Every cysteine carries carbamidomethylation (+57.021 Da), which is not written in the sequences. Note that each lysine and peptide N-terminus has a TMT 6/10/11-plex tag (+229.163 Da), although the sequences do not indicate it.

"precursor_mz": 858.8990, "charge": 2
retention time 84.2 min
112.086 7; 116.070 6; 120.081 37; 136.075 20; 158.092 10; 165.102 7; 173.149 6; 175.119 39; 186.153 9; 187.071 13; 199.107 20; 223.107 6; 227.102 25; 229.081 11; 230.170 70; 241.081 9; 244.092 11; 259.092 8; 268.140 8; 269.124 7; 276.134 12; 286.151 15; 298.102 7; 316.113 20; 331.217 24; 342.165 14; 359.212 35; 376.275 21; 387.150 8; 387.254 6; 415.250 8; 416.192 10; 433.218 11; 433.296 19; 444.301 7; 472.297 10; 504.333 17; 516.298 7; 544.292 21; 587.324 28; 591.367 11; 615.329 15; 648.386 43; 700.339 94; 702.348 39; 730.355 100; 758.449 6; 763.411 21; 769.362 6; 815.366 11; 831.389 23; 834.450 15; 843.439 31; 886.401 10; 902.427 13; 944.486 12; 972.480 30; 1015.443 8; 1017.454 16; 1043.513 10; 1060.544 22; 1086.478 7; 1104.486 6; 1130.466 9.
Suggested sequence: EIDDEAN(+0.98)SYFQR, probability 99%
Calculated mass: 1715.7841 Da
Cleavages seen: 9 of 11
From protein: CCR4-NOT transcription complex subunit 1 (CNOT1, A5YKK6)
Residues: 843-854
Organism: Homo sapiens
Observed mass: 1715.783 Da
Peak assignments: 112.086 Imm-R-NH3, 120.081 Imm-F, 136.075 Imm-Y, 158.092 y1-NH3, 175.119 y1, 230.170 cleaved tag, 286.151 y2-NH3, 298.102 int(DEA-H2O), 316.113 int(DEA), 331.217 a1, 359.212 b1, 433.218 y3-NH3, 444.301 a2, 472.297 b2, 587.324 b3, 700.339 y5, 702.348 b4, 815.366 y6, 831.389 b5, 886.401 y7, 902.427 b6, 1015.443 y8, 1017.454 b7, 1086.478 b8-H2O, 1104.486 b8, 1130.466 y9

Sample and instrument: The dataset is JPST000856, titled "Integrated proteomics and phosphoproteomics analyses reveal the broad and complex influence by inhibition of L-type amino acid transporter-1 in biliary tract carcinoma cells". Sample origin: Homo sapiens. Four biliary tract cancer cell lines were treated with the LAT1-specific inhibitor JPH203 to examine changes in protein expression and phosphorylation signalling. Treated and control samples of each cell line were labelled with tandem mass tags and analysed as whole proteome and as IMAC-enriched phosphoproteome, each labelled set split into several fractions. Sample details: strain: KKU-055; material: biliary tract cancer cells; extract: whole proteome. Proteins were proteolysed with trypsin. Spectra were acquired on Q Exactive.